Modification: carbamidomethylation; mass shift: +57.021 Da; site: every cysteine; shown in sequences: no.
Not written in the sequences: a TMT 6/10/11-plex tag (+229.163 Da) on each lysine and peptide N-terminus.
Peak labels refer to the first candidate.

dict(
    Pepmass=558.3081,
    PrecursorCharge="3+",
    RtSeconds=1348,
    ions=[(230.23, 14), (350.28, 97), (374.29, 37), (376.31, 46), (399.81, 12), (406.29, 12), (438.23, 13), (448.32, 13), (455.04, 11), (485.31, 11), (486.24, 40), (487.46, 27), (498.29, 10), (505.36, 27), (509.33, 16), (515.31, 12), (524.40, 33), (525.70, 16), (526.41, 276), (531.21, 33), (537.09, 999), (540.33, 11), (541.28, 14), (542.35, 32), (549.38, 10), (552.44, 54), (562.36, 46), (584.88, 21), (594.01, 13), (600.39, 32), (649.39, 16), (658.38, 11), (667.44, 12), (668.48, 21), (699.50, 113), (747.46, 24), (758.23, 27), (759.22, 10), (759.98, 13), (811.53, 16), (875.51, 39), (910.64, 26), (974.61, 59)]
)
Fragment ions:
376.31: y1
505.36: y2
562.36: y3
699.50: y4
350.28: y4(2+)
537.09: y7(2+)
600.39: b3
747.46: b4
374.29: b4(2+)
875.51: b5
974.61: b6
552.44: precursor-H2O(3+)
Peptide matches: {"QELM(ox)QVHGEK": 0.99}
Theoretical neutral mass: 1671.9020 Da; Precursor error: +0.3 ppm; From protein: Golgin subfamily A member 3 (GOLGA3, Q08378); Protein's organism: Homo sapiens

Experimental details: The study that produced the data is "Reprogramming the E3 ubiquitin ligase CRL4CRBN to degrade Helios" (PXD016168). The sample was prepared from Homo sapiens. Conditions of this sample: run type: fraction series; strain: Jurkat; material: cells; health: T-cell acute lymphoblastic leukemia cell line; time: 4 hours; tmt channels: vehicle (DMSO) x3, ALV1 1 µM, ALV2 1 µM; fraction: 16. Protease used: trypsin. Peptides were fragmented with CID and the spectra were recorded on Orbitrap Fusion Lumos. Fragment tolerance: 0.5 m/z.